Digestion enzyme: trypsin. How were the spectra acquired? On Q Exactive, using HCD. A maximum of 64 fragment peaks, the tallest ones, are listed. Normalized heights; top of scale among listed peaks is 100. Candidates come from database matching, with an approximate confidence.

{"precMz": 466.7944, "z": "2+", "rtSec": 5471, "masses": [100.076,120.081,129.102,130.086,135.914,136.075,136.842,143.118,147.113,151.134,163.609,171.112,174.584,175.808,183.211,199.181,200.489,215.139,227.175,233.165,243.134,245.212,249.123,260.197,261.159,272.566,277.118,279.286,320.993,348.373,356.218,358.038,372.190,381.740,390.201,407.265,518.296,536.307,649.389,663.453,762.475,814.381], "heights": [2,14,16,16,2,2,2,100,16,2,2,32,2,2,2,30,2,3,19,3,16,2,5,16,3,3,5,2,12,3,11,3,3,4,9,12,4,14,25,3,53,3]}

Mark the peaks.
147.113: y1 +K
260.197: y2 +L
407.265: y3 +F
536.307: y4 +E
649.389: y5 +L
762.475: y6 +L
381.740: y6²⁺
171.112: b2 +AV
129.102: y1-H2O
130.086: y1-NH3
518.296: y4-H2O
143.118: a2
199.181: internal LL-CO
215.139: internal LE-CO
227.175: internal LL
233.165: internal FL-CO
243.134: internal LE
249.123: internal EF-CO
261.159: internal FL
277.118: internal EF
356.218: internal LLE
372.190: internal LEF-H2O
390.201: internal LEF
120.081: imm F

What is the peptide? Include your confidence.
AVLLEFLK
Estimated confidence: very strong, 99%